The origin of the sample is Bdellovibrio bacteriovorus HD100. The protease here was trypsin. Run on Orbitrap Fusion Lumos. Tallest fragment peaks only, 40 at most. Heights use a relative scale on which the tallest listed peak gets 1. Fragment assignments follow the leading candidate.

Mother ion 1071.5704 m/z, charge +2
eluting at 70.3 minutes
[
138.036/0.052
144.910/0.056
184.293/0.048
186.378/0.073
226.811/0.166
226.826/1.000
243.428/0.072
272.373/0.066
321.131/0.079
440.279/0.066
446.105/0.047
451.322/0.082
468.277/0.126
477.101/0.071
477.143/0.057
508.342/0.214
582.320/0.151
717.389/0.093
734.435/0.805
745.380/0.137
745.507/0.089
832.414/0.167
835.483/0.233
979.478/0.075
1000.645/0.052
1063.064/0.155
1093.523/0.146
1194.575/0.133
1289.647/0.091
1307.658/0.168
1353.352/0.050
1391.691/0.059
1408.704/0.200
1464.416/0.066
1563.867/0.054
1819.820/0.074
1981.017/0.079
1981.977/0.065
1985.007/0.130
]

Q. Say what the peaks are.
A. 451.322 = y1 +K(tmtpro), 508.342 = y2 +G, 734.435 = y4 +PE, 835.483 = y5 +T, 468.277 = b1 +(tmtpro)-Y, 582.320 = b2 +N, 745.380 = b3 +Y, 832.414 = b4 +S, 979.478 = b5 +F, 1093.523 = b6 +N, 1194.575 = b7 +T, 1307.658 = b8 +L, 1408.704 = b9 +T, 1289.647 = b8-H2O, 440.279 = a1, 717.389 = a3, 1063.064 = parent-NH3(2+)

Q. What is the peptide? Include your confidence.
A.
* (tmtpro)-YNYSFNTLTPEGK(tmtpro): 0.99

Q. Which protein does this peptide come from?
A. Outer membrane protein beta-barrel domain-containing protein (Bd2370, Q6MKL8), residues 99 to 111.

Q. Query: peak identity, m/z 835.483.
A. The ion y5 gives the peak at m/z 835.483; it corresponds to the last 5 residues (TPEGK), charge 1+.

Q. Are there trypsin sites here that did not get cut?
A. Missed sites: 0.